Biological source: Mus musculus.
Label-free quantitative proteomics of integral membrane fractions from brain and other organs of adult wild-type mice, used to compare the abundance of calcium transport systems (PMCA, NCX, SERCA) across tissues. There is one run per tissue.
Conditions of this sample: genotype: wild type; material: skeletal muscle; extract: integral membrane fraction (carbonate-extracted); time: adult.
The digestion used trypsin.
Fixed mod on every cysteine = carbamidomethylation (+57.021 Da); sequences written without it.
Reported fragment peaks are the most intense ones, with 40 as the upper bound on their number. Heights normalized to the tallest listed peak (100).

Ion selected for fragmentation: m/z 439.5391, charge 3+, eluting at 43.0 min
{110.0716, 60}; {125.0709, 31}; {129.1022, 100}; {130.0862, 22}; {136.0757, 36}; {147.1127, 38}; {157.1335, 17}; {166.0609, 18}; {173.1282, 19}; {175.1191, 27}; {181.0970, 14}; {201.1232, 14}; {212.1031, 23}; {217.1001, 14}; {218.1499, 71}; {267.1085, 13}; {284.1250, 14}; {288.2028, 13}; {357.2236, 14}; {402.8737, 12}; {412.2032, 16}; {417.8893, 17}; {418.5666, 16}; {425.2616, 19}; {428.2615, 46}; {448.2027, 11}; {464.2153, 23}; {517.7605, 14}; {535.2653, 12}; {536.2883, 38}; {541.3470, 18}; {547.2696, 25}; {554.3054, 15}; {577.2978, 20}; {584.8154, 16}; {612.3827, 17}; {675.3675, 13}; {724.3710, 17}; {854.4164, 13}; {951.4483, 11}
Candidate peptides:
* [Formyl]-HTVYSM[Oxidation]EHIR, 0.75
* HT[Formyl]VYSM[Oxidation]EHIR, 0.10
* another sequence or form, 0.15
Assigned peaks (best match): 175.12 = y1+ +R, 288.20 = y2+ +I, 425.26 = y3+ +H, 554.31 = y4+ +E, 166.06 = b1+ +[Formyl]-H, 267.11 = b2+ +T, 536.29 = y4-H2O+, 724.37 = y6-CH4SO+, 110.07 = imm H, 136.08 = imm Y